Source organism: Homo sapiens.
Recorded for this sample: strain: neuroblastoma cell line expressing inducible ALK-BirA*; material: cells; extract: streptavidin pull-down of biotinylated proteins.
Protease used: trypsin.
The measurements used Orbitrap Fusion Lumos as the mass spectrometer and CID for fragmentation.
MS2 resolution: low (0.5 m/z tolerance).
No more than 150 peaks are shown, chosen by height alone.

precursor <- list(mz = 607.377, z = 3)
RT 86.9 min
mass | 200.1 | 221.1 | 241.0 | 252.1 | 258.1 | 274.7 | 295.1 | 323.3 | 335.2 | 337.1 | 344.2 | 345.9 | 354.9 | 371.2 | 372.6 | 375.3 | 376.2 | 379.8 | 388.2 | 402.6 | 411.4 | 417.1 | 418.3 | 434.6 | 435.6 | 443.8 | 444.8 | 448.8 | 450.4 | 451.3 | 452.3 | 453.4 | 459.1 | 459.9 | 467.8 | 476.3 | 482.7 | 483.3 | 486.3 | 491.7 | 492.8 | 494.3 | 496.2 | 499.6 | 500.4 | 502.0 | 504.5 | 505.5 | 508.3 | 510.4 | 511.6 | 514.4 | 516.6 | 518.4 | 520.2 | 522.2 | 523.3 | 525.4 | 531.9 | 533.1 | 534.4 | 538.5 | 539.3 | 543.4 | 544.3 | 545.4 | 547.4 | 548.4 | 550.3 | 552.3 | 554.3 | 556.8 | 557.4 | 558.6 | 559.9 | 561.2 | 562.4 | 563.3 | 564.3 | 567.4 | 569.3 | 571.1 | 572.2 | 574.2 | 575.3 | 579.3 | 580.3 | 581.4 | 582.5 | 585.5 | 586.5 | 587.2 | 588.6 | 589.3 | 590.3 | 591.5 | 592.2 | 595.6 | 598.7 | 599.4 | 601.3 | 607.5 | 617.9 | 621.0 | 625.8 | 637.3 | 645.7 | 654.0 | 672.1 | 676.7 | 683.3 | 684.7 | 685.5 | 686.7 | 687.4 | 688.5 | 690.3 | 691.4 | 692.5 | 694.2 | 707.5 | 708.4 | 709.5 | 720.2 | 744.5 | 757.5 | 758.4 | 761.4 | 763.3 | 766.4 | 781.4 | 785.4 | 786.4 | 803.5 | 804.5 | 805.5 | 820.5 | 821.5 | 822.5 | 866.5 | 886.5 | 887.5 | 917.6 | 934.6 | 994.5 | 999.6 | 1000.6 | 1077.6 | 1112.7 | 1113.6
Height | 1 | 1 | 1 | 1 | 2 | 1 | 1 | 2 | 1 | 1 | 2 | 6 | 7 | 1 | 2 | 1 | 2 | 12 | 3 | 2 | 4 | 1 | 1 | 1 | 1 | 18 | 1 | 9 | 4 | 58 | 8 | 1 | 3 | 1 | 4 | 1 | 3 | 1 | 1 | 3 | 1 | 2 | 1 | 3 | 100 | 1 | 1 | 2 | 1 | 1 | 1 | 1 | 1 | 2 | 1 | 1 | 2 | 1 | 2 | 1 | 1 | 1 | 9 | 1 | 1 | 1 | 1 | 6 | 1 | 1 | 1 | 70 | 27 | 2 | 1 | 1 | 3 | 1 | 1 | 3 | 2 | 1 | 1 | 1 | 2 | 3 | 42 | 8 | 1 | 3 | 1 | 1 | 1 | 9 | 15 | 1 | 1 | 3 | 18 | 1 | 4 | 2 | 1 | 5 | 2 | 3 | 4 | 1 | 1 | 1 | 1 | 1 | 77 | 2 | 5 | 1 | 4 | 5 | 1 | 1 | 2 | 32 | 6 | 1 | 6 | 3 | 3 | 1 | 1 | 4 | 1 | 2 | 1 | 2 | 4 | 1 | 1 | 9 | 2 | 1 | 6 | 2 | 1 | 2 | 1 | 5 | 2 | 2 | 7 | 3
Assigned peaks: 451.3 y1; 580.3 y2; 708.4 y3; 821.5 y4; 467.8 y5²⁺; 567.4 y7²⁺; 687.4 b4; 758.4 b5; 379.8 b5²⁺; 886.5 b6; 443.8 b6²⁺; 999.6 b7; 500.4 b7²⁺; 1112.7 b8; 556.8 b8²⁺; 621.0 b9²⁺; 685.5 b10²⁺; 562.4 y2-H2O; 691.4 y3-NH3; 804.5 y4-NH3; 452.3 y1 isotope; 563.3 y2-H2O isotope; 581.4 y2 isotope; 688.5 b4 isotope; 692.5 y3-NH3 isotope; 709.5 y3 isotope; 805.5 y4-NH3 isotope; 822.5 y4 isotope; 887.5 b6 isotope; 1000.6 b7 isotope; 1113.6 b8 isotope
Ranking:
- [TMTpro]-APTIAQLLQEK[TMTpro], probability 0.99
Mods: a TMTpro tag on the N-terminus and a TMTpro tag on K11 | Cleavages seen: 7 of 10 | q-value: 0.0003 | Protein: Chromodomain-helicase-DNA-binding protein 6 (CHD6, Q8TD26) | Protein positions: 2073-2083